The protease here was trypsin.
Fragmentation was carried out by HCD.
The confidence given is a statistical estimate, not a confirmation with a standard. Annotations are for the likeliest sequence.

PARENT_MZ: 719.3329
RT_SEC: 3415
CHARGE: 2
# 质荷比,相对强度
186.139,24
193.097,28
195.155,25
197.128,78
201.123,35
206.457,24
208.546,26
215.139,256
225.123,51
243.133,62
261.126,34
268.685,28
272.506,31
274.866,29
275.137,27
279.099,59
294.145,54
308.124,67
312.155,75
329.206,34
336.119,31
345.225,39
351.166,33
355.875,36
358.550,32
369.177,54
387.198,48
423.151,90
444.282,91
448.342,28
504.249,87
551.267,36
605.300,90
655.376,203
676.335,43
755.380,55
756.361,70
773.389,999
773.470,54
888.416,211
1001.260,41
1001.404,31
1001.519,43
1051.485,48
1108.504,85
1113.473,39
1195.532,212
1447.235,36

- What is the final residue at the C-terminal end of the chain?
  Residue: arginine (R).

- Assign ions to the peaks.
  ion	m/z
internal-IS	201.123
a2	215.139
b2-H2O	225.123
b2	243.133
internal-YD	279.099
internal-SGY	308.124
b3-H2O	312.155
internal-GYD	336.119
b4-H2O	369.177
y7^2	387.198
internal-SGYD	423.151
y4	504.249
y5	605.300
y6	676.335
y7-H2O	755.380
y7-NH3	756.361
y7	773.389
y8	888.416
y9	1051.485
y10	1108.504
y11	1195.532

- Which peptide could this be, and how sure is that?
  EISGYDPATTNNR (99%)

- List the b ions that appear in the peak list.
  b2.

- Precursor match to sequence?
  The m/z should be 719.3339 in theory, so the error is -1.3 ppm.

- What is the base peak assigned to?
  The peak at m/z 773.389 is y7: the last 7 residues (PATTNNR), charge 1+.

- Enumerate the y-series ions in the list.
  y4, y5, y6, y7, y8, y9, y10 and y11.